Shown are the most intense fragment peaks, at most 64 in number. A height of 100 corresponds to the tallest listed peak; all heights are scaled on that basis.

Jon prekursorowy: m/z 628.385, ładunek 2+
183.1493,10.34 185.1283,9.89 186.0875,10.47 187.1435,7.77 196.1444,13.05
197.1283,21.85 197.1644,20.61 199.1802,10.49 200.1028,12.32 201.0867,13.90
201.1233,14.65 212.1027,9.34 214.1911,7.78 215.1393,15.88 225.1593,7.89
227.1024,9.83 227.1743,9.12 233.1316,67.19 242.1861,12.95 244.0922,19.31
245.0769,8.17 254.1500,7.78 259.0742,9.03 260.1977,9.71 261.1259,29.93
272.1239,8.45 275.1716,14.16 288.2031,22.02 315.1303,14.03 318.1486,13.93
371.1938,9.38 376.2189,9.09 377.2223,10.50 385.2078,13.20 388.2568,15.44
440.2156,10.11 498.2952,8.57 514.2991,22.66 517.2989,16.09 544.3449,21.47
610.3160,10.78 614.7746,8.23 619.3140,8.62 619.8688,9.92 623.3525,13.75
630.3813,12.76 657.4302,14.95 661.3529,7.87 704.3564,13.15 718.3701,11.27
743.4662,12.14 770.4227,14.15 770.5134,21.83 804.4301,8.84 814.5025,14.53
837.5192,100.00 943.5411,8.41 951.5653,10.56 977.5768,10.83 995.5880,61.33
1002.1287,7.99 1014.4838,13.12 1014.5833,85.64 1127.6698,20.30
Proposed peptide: KIAEALIEQLK
Confidence: 99%
Modified residues: none
Molecular formula: C57H102N14O17
Matched intensity: 25%
Bond coverage: 9 of 10
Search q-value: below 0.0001
From protein: Peptide methionine sulfoxide reductase MsrA (msrA, Q8KCX9)
Location: 231-241
Peaks accounted for:
183.1493,10.34[none] 185.1283,9.89[none] 186.0875,10.47[none] 187.1435,7.77[none] 196.1444,13.05[none]
197.1283,21.85[none] 197.1644,20.61[none] 199.1802,10.49[none] 200.1028,12.32[none] 201.0867,13.90[none]
201.1233,14.65[none] 212.1027,9.34[none] 214.1911,7.78[a2+] 215.1393,15.88[none] 225.1593,7.89[b2-NH3+]
227.1024,9.83[none] 227.1743,9.12[none] 233.1316,67.19[none] 242.1861,12.95[b2+] 244.0922,19.31[none]
245.0769,8.17[none] 254.1500,7.78[none] 259.0742,9.03[none] 260.1977,9.71[y2+] 261.1259,29.93[none]
272.1239,8.45[int(AEA)] 275.1716,14.16[none] 288.2031,22.02[none] 315.1303,14.03[none] 318.1486,13.93[none]
371.1938,9.38[int(IEQ)] 376.2189,9.09[none] 377.2223,10.50[none] 385.2078,13.20[int(IAEA)] 388.2568,15.44[y3+]
440.2156,10.11[none] 498.2952,8.57[none] 514.2991,22.66[none] 517.2989,16.09[y4+] 544.3449,21.47[none]
610.3160,10.78[none] 614.7746,8.23[none] 619.3140,8.62[none] 619.8688,9.92[parent-NH3++] 623.3525,13.75[none]
630.3813,12.76[y5+] 657.4302,14.95[none] 661.3529,7.87[none] 704.3564,13.15[none] 718.3701,11.27[none]
743.4662,12.14[y6+] 770.4227,14.15[none] 770.5134,21.83[none] 804.4301,8.84[none] 814.5025,14.53[y7+]
837.5192,100.00[none] 943.5411,8.41[y8+] 951.5653,10.56[none] 977.5768,10.83[none] 995.5880,61.33[none]
1002.1287,7.99[none] 1014.4838,13.12[none] 1014.5833,85.64[y9+] 1127.6698,20.30[y10+]
Likely co-fragmented peptide: M[Oxidation]IGTPILPEIR/2 at m/z 628.36, with b2+ 261.1259, y2+ 288.2031, b3+ 318.1486, y4+ 514.2991, y7+ 837.5192, y9+ 995.5880

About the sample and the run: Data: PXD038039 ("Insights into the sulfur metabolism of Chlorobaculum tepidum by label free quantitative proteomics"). The sample derives from Chlorobaculum tepidum TLS. Experimental condition: material: whole cell lysate; time: 40 hours post incubation. Digestion of the proteins employed trypsin. The experiment used HCD for fragmentation.